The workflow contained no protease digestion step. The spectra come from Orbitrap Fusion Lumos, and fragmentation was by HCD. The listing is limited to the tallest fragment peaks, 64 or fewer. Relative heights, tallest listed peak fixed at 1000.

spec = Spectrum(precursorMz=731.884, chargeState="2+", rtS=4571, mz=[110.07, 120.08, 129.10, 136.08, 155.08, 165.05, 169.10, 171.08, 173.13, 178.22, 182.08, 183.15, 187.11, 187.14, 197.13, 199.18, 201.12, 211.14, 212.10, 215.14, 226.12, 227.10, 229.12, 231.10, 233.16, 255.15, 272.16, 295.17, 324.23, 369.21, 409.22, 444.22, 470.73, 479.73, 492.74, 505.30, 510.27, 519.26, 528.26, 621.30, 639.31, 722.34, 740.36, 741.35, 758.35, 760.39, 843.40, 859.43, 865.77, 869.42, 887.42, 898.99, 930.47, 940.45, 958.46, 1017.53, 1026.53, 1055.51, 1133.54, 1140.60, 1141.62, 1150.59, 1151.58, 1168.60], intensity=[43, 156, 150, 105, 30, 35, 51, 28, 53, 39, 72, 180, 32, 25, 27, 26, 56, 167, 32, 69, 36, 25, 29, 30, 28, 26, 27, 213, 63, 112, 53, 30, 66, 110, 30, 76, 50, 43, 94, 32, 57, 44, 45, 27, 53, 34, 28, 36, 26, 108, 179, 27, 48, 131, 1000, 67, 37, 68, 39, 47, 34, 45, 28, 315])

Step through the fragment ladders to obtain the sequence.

The 2+ precursor at m/z 731.884 corresponds to a neutral mass of 1461.753 Da.

Beginning at water plus a proton (19.018), read the y ions from the C-terminus:
y1 182.08: +163.06 = Y
y2 295.17: +113.09 = L/I
y4 505.30: +210.13 = a gap (could be L/I + P, in either order)
Interval from the last y ion to the full peptide (MH+): 957.46 = residues not identified by this step

b ladder from the N-terminus, baseline proton = 1.007:
b2 201.12: +200.11 = a gap (could be L/I + S, or T + V, in either order)
b3 272.16: +71.04 = A
b4 409.22: +137.06 = H
b5 510.27: +101.05 = T
b6 639.31: +129.04 = E
b7 740.36: +101.05 = T
b8 887.42: +147.06 = F
b9 958.46: +71.04 = A
b10 1055.51: +97.05 = P
b11 1168.60: +113.09 = L/I
Taking water and the last b ion from MH+ leaves 276.15 = a gap (could be L/I + Y, in either order)

Putting the steps together: <gap 200.11>AHTETFAPLLY. This is not a full sequence. Read L as L or I.

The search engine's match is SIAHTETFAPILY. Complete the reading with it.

200.11: SI, 200.116 by calculation
The peptide's calculated mass is 1461.750 Da.

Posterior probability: 99%
What each peak is: 110.07 -> immonium H; 120.08 -> immonium F; 136.08 -> immonium Y; 169.10 -> int(AP); 173.13 -> a(2); 182.08 -> y(1); 183.15 -> int(PI-CO); 201.12 -> b(2); 211.14 -> int(PI); 231.10 -> int(TE); 272.16 -> b(3); 295.17 -> y(2); 324.23 -> int(PIL); 409.22 -> b(4); 444.22 -> b(8)²⁺; 470.73 -> b(9)-H2O²⁺; 479.73 -> b(9)²⁺; 505.30 -> y(4); 510.27 -> b(5); 519.26 -> b(10)-H2O²⁺; 528.26 -> b(10)²⁺; 621.30 -> b(6)-H2O; 639.31 -> b(6); 722.34 -> b(7)-H2O; 740.36 -> b(7); 859.43 -> a(8); 869.42 -> b(8)-H2O; 887.42 -> b(8); 940.45 -> b(9)-H2O; 958.46 -> b(9); 1055.51 -> b(10); 1140.60 -> a(11); 1150.59 -> b(11)-H2O; 1168.60 -> b(11)